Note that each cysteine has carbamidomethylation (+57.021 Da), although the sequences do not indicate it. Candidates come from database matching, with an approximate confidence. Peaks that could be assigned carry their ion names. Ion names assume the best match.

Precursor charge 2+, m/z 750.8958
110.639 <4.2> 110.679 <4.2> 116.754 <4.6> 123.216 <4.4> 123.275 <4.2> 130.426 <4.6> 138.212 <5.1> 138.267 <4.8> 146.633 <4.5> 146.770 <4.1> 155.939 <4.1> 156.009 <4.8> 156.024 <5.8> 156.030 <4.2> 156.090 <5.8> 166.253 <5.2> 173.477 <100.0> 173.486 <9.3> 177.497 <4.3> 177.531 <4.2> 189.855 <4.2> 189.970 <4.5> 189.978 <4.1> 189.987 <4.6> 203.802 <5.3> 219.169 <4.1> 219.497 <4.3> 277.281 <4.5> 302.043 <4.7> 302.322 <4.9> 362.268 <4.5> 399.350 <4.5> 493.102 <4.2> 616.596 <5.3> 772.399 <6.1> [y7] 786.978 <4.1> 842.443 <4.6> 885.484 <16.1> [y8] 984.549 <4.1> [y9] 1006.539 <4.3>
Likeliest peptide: APSFNVLANDLSPR
Match confidence: 60%

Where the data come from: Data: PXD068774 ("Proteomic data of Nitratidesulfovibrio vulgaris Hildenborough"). The specimen is from Nitratidesulfovibrio vulgaris str. Hildenborough. Sample conditions: strain: Hildenborough DSM 644; material: whole cell pellet; treatment: no sulfamethoxazole; dose: 0 µM; medium: hydrogen, acetate, sulfate; time: day 31, late stationary phase; extract: tryptic digest of crude extract. Digested with trypsin. The instrument in this experiment was Orbitrap Fusion; ions were fragmented by HCD.